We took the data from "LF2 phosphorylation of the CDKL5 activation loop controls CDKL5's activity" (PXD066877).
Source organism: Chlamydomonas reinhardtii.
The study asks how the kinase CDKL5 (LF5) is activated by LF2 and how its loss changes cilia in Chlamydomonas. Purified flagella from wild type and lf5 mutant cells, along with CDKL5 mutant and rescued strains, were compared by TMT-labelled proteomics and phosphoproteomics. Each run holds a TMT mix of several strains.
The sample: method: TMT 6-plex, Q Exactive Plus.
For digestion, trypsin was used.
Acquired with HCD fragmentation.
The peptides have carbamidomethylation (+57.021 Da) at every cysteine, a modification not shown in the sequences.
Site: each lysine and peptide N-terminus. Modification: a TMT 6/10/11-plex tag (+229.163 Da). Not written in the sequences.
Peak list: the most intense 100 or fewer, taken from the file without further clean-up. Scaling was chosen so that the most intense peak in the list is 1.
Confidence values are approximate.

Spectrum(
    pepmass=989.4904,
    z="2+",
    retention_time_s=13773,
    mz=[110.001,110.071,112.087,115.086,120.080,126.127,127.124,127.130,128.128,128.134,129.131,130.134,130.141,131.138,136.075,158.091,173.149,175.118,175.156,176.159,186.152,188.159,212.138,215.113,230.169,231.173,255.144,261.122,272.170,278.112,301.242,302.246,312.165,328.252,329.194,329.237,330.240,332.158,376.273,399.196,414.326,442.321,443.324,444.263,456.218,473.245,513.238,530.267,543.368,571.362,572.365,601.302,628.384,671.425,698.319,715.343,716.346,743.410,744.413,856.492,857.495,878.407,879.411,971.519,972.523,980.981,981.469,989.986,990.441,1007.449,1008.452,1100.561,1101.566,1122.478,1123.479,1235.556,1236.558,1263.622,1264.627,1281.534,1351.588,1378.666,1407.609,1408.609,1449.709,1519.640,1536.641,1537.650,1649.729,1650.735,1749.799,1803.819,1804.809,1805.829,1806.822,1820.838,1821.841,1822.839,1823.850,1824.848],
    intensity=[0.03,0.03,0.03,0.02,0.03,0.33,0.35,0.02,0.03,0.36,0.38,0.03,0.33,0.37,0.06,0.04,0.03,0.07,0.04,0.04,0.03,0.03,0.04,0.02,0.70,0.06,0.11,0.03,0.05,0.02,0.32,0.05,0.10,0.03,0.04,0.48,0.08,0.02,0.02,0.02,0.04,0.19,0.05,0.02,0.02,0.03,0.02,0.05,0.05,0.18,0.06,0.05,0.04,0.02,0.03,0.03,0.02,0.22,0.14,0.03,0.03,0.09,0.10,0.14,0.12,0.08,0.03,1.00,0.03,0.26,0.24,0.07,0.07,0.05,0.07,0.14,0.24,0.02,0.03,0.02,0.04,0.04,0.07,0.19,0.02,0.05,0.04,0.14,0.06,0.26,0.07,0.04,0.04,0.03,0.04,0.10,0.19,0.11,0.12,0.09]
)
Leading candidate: VLEGDLDEYNAGGSGPR
Confidence: near certain
PTMs: only the fixed ones | Elemental formula: C81[13C]4H133N22[15N]O31 | Calculated mass: 1976.9642 Da | Explained intensity: 67% | Bonds covered: 15 of 16 | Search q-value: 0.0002 | Protein match: AAA+ ATPase domain-containing protein (CHLRE_06g265950v5, A0A2K3DN16) | Residues: 3037-3053 | Precursor neutral mass: 1976.966 Da | Order not shown by the fragments: G13-S14
Peaks accounted for:
175.118,y(1)
272.170,y(2)
329.194,y(3)
473.245,y(5)
530.267,y(6)
601.302,y(7)
715.343,y(8)
878.407,y(9)
1007.449,y(10)
1122.478,y(11)
1235.556,y(12)
1407.609,y(14)
1536.641,y(15)
1649.729,y(16)
329.237,b(1)
442.321,b(2)
571.362,b(3)
628.384,b(4)
743.410,b(5)
856.492,b(6)
971.519,b(7)
1100.561,b(8)
1263.622,b(9)
158.091,y(1)-NH3
255.144,y(2)-NH3
312.165,y(3)-NH3
399.196,y(4)-NH3
456.218,y(5)-NH3
513.238,y(6)-NH3
698.319,y(8)-NH3
301.242,a(1)
414.326,a(2)
543.368,a(3)
278.112,internal YN
112.087,imm(R-NH3)
136.075,imm(Y)
230.169,tag ion
126.127,reporter
127.124,reporter
127.130,reporter
128.128,reporter
128.134,reporter
129.131,reporter
130.134,reporter
130.141,reporter
131.138,reporter
231.173,tag ion isotope
302.246,a(1) isotope
330.240,b(1) isotope
443.324,b(2) isotope
572.365,b(3) isotope
716.346,y(8) isotope
744.413,b(5) isotope
857.495,b(6) isotope
879.411,y(9) isotope
972.523,b(7) isotope
1008.452,y(10) isotope
1101.566,b(8) isotope
1264.627,b(9) isotope